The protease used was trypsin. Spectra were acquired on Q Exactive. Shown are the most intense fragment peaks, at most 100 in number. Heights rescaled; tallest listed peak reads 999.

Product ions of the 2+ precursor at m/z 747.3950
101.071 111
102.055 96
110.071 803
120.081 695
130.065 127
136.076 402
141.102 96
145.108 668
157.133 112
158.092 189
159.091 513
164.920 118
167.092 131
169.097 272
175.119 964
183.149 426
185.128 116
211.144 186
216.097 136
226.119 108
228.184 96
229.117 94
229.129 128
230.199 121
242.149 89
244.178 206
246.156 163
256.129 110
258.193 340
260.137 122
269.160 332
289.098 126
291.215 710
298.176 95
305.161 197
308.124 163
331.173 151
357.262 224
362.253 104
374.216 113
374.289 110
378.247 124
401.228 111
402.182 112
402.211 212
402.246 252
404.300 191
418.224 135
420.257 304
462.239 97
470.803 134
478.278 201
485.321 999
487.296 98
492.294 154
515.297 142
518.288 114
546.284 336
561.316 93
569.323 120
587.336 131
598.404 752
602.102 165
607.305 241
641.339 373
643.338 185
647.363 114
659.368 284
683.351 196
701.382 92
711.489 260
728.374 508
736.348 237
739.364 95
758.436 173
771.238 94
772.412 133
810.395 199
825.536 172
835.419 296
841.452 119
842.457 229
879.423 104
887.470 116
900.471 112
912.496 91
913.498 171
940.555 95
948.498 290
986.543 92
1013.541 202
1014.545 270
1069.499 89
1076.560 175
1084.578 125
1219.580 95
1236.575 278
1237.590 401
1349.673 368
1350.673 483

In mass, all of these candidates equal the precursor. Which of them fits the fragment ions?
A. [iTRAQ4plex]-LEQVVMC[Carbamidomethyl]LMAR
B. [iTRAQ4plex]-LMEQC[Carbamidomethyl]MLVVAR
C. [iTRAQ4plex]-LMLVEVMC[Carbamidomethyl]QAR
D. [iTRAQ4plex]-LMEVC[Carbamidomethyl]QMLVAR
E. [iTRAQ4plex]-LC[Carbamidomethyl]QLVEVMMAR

Final answer: E, [iTRAQ4plex]-LC[Carbamidomethyl]QLVEVMMAR.

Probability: 90%
Interpreted peaks: 101.071 [Q immonium], 102.055 [E immonium], 145.108 [whole tag], 158.092 [y1-NH3], 175.119 [y1], 229.129 [y2-NH3], 230.199 [a1], 246.156 [y2], 258.193 [b1], 402.182 [internal C[Carbamidomethyl]QL], 418.224 [b2], 518.288 [a3], 546.284 [b3], 607.305 [y5], 659.368 [b4], 736.348 [y6], 758.436 [b5], 835.419 [y7], 887.470 [b6], 948.498 [y8], 986.543 [b7], 1076.560 [y9]